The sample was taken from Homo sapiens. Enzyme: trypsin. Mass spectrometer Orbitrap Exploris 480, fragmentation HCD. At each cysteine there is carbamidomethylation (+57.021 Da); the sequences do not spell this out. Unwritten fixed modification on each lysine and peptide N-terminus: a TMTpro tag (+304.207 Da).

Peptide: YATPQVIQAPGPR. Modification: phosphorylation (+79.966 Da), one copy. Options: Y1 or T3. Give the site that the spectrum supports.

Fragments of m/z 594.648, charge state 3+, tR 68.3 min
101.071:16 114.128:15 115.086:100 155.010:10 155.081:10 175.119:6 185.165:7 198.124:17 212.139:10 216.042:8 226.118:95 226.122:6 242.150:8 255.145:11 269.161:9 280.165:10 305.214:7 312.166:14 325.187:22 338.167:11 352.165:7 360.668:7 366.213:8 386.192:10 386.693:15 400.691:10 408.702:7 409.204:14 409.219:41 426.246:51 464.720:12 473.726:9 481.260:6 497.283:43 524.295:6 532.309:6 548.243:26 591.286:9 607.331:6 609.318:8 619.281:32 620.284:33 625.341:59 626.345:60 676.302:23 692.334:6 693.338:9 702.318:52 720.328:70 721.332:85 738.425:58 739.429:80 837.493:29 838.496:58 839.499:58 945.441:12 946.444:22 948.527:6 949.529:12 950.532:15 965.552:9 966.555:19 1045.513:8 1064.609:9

Placement on Y1 fits b1 at 548.243 and b2 at 619.281; placement on T3 does not. Position of the modification: Y1. Written out: Y[Phospho]ATPQVIQAPGPR.

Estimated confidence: 99%
Labelled peaks: {"imm. Q": 101.071, "y1": 175.119, "imm. Y(ph)": 216.042, "int APG": 226.118, "y2-NH3": 255.145, "cleaved tag": 305.214, "y3-NH3": 312.166, "int PQV": 325.187, "y4-NH3": 409.219, "y4": 426.246, "y5": 497.283, "b1": 548.243, "a2": 591.286, "b2": 619.281, "y6": 625.341, "a3": 692.334, "b3-H2O": 702.318, "b3": 720.328, "y7": 738.425, "y8": 837.493, "b5": 945.441, "y9-NH3": 948.527, "y9": 965.552}